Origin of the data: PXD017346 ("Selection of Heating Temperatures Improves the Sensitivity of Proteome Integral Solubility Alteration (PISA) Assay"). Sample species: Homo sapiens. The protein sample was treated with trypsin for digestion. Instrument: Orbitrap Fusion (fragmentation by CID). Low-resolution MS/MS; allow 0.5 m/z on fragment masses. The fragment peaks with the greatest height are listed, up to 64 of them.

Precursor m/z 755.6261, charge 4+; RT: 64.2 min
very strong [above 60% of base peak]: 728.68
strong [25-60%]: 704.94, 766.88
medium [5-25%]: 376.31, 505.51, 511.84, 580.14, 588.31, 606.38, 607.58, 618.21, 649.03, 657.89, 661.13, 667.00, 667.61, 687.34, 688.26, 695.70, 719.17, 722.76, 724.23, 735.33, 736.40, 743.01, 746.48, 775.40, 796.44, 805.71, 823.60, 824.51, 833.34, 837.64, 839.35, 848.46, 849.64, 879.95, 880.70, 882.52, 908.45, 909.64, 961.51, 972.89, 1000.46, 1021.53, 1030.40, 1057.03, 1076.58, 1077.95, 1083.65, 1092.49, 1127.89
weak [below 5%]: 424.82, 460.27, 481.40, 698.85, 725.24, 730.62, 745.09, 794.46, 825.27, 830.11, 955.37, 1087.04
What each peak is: 376.31 y_1 | 606.38 y_3 | 908.45 y_6 | 1021.53 y_7 | 766.88 y_11++ | 823.60 y_12++ | 879.95 y_13++ | 460.27 b_2 | 588.31 b_3 | 735.33 b_4 | 848.46 b_5 | 961.51 b_6 | 1076.58 b_7 | 1000.46 b_15++ | 1127.89 b_18++ | 607.58 y_3 iso1 | 736.40 b_4 iso1 | 849.64 b_5 iso1 | 909.64 y_6 iso1
Proposed sequence: [+229.1629]-DDQFLLDGQLLPDNFIAAC[+57.0215]TEK[+229.1629], carrying a calcium ion in place of two protons (+37.947 Da) at an undetermined site (confidence 90%)
Protein match: S-formylglutathione hydrolase (ESD, P10768)
Neutral mass: 3018.475 Da